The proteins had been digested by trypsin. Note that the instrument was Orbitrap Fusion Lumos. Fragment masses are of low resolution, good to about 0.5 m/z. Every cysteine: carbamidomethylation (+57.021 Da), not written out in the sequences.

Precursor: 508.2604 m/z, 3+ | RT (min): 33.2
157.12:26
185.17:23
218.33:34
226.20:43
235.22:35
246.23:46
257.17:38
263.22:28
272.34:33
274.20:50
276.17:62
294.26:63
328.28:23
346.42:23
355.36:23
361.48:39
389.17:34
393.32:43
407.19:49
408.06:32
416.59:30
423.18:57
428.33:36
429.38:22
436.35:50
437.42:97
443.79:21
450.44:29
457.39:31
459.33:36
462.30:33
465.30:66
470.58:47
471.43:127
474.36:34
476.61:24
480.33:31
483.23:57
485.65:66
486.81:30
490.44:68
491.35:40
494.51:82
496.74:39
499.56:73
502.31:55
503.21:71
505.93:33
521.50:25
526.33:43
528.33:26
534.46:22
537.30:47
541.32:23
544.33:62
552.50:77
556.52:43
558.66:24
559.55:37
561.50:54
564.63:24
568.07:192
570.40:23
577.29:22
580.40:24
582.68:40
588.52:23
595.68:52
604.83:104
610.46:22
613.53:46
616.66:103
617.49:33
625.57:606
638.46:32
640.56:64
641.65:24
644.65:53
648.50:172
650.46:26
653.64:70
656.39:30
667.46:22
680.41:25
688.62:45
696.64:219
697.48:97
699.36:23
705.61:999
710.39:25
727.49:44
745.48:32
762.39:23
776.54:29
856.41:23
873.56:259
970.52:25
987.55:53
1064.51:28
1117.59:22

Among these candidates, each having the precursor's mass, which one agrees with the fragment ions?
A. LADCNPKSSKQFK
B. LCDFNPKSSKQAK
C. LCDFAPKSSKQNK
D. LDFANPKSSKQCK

Candidate B: LCDFNPKSSKQAK. Looking at matched b and y ions, we get 6 for A, 18 for B, 11 for C and 10 for D.

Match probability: 99%
Ion assignments: 274.20 = b2, 389.17 = b3, 437.42 = y8^2+, 474.36 = y4, 494.51 = y9^2+, 568.07 = y10^2+, 616.66 = y11-H2O^2+ or y11-NH3^2+, 625.57 = y11^2+, 648.50 = y6, 696.64 = y12-H2O^2+ or y12-NH3^2+, 705.61 = y12^2+, 776.54 = y7, 873.56 = y8, 987.55 = y9